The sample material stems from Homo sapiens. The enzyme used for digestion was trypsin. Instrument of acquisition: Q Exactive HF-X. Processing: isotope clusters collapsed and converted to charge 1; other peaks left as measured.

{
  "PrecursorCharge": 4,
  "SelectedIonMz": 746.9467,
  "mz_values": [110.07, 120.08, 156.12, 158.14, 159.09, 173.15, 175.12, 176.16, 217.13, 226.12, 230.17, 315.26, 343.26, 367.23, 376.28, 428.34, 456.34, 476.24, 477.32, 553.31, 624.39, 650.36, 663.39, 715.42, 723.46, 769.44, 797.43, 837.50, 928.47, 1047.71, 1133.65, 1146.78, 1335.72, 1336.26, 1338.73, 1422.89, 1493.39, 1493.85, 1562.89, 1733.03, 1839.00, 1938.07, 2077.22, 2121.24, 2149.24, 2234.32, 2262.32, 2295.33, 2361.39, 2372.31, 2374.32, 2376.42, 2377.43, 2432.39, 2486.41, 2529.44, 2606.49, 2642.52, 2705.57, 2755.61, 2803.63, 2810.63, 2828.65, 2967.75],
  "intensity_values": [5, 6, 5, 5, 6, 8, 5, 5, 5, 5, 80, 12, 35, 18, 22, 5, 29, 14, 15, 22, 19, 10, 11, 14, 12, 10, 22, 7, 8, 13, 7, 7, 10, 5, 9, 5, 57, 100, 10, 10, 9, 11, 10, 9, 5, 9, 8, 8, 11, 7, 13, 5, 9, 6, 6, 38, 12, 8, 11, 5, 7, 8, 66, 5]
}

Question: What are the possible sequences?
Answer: {"(+229.16)-LLPHK(+229.16)VFEGNRPTNSIVFTK(+229.16)": "firm, 99%"}

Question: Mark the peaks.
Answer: 230.17: whole tag | 2529.44: y18 | 343.26: b1 | 456.34: b2 | 376.28: y1 | 624.39: y3 | 477.32: y2 | 1047.71: b5 | 723.46: y4 | 315.26: a1 | 2361.39: b17 | 1938.07: y15 | 1562.89: y12 | 1733.03: b11-17 | 2234.32: a16 | 1839.00: y14 | 2121.24: a15 | 2642.52: y19 | 2262.32: b16 | 2295.33: y16 | 1146.78: b6 | 2432.39: y17 | 120.08: Imm-F | 1422.89: b8 | 110.07: Imm-H | 2149.24: b15 | 428.34: a2